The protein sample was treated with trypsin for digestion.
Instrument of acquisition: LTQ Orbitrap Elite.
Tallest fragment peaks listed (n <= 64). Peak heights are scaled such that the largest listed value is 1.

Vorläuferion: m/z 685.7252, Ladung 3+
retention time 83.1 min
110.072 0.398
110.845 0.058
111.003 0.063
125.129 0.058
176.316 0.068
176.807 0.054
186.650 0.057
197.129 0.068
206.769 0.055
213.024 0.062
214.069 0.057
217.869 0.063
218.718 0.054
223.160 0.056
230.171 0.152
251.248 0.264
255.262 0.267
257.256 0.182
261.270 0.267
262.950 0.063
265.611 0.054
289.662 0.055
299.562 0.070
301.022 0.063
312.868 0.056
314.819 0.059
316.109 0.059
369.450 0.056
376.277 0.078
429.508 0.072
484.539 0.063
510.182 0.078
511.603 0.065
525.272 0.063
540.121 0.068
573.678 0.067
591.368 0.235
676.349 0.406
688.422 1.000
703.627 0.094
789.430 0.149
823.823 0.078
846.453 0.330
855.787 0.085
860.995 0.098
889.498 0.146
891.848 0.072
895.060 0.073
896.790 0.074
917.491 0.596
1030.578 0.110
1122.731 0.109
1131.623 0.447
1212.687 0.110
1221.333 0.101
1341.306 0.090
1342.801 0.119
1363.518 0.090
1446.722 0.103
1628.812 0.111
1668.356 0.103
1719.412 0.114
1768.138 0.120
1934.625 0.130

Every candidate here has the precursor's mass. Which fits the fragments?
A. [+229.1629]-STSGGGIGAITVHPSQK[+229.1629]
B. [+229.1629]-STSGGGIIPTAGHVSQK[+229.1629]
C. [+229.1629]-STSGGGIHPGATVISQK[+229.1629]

Selected: A, [+229.1629]-STSGGGIGAITVHPSQK[+229.1629].

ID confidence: very high, 99%
Peak assignments:
- 376.277: y1
- 591.368: y3
- 688.422: y4
- 676.349: b6
- 789.430: b7
- 846.453: b8
- 917.491: b9
- 1030.578: b10
- 1131.623: b11
- 1212.687: b12-H2O
- 889.498: a9
- 110.072: H immonium
- 230.171: tag ion